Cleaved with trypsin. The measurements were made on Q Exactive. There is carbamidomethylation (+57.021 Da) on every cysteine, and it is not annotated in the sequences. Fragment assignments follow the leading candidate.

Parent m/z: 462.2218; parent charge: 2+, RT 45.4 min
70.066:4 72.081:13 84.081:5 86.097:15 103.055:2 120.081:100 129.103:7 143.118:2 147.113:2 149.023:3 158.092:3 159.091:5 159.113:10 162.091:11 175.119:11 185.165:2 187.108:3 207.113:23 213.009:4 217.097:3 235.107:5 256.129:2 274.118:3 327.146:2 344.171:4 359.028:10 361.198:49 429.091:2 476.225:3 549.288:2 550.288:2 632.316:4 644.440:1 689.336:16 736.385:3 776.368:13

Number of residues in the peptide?
8 residues in total.

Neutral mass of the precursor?
Neutral mass: 922.429 Da; formula: (m/z − 1.00728) × 2.

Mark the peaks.
y1 175.119, y2 361.198, y3 476.225, y5 632.316, y6 689.336, y7 776.368, b2 235.107, y1-NH3 158.092, y2-NH3 344.171, b2-H2O 217.097, b3-H2O 274.118, a2 207.113, immonium V 72.081, immonium F 120.081, immonium W 159.091

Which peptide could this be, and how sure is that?
FSGGVDWR
Match confidence: almost certain